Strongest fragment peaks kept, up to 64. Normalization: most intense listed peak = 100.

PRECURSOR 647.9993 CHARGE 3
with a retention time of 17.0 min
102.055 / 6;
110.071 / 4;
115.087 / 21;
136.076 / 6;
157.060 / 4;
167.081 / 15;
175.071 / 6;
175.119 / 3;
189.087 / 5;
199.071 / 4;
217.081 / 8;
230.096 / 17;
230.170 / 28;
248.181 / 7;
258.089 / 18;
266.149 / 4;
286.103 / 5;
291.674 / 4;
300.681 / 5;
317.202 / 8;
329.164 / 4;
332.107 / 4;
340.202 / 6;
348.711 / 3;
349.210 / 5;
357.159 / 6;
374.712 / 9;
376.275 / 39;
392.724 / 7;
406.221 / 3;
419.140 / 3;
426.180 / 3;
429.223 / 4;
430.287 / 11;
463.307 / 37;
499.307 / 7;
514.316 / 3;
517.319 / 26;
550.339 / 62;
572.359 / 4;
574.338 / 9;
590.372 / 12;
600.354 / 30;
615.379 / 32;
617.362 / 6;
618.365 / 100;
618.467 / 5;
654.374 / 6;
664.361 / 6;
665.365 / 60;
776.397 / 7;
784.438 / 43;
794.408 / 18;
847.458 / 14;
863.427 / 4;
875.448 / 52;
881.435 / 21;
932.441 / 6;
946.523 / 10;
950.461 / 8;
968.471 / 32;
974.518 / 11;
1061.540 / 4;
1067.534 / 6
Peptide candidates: {"(+229.16)-SLSTPC(+57.02)VSSEDSSK(+229.16)": "99%"}
Formula: C74[13C]8H138N18[15N]2O31S | Calculated monoisotopic mass: 1940.9767 Da | Share of listed intensity explained: 74% | Bond coverage: 12 of 13 | Observed mass: 1940.976 Da | Order taken from the database: P5-C6
Interpreted peaks: [(376.275, "y1 +K(+229.16)"), (463.307, "y2 +S"), (550.339, "y3 +S"), (665.365, "y4 +D"), (794.408, "y5 +E"), (881.435, "y6 +S"), (968.471, "y7 +S"), (1067.534, "y8 +V"), (317.202, "b1 +(+229.16)-S"), (430.287, "b2 +L"), (517.319, "b3 +S"), (618.365, "b4 +T"), (875.448, "b6 +PC(+57.02)"), (974.518, "b7 +V"), (1061.540, "b8 +S"), (776.397, "y5-H2O"), (863.427, "y6-H2O"), (950.461, "y7-H2O"), (499.307, "b3-H2O"), (600.354, "b4-H2O"), (590.372, "a4"), (847.458, "a6"), (946.523, "a7"), (157.060, "internal SS-H2O"), (175.071, "internal SS"), (189.087, "internal ST"), (199.071, "internal SE-H2O"), (217.081, "internal SE"), (230.096, "internal PC(+57.02)-CO"), (258.089, "internal PC(+57.02)"), (332.107, "internal SED"), (357.159, "internal PC(+57.02)V"), (419.140, "internal SSED"), (102.055, "immonium E"), (230.170, "tag ion")]

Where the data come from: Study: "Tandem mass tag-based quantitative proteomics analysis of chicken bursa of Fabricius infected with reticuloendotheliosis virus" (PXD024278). The sample analysed here came from Gallus gallus. The sample: strain: specific-pathogen-free chicken; material: bursa of Fabricius; fraction: 8. Digest: trypsin. How were the spectra acquired? On Q Exactive Plus, using HCD.